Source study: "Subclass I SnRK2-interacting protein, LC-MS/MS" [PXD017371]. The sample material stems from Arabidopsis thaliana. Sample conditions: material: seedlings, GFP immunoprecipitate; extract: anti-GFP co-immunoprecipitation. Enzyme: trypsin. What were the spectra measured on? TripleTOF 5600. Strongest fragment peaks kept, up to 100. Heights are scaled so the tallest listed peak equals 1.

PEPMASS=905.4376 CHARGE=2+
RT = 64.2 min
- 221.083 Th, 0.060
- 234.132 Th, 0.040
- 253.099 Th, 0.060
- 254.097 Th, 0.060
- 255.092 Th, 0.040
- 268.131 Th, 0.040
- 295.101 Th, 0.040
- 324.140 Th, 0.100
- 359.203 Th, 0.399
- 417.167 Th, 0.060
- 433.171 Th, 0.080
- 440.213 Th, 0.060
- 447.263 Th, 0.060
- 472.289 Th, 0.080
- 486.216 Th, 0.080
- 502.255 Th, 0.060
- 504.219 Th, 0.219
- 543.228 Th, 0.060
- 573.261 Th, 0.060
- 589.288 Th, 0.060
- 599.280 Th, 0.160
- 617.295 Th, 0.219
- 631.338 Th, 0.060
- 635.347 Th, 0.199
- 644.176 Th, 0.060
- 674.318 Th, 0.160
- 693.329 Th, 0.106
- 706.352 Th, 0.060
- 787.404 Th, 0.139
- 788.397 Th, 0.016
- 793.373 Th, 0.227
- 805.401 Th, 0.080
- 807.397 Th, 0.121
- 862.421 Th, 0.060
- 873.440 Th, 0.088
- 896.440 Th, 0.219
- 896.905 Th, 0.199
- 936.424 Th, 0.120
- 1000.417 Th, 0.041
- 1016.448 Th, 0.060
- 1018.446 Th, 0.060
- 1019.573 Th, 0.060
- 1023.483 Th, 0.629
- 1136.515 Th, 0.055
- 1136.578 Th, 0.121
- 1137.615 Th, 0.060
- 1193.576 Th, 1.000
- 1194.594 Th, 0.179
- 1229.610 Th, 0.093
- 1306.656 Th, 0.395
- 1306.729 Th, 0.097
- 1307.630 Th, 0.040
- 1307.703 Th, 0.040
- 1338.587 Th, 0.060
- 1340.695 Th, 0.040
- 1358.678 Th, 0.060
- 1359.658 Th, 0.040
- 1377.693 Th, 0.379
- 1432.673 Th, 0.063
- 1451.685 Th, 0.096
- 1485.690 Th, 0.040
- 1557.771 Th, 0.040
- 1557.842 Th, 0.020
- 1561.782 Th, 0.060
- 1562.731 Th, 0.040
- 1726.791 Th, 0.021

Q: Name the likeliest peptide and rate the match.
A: SPTM(ox)AIGISEGDYLPSR
Chance of being right: 98%
Could also be: none close

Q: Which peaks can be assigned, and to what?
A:
268.131 → b3-H2O
359.203 → y3
433.171 → b4
440.213 → b5-CH4SO
472.289 → y4
504.219 → b5
599.280 → b6-H2O
617.295 → b6
635.347 → y5
674.318 → b7
787.404 → b8
807.397 → y7
873.440 → p-CH4SO²⁺
896.440 → p-H2O²⁺
936.424 → y8
1023.483 → y9
1136.578 → y10
1193.576 → y11
1306.656 → y12
1338.587 → b13
1377.693 → y13
1451.685 → b14
1561.782 → y15-CH4SO

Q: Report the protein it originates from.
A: Probable phosphoinositide phosphatase SAC9 (SAC9, Q7XZU0), residues 409 to 425; it is shared, with other genes numbering 4.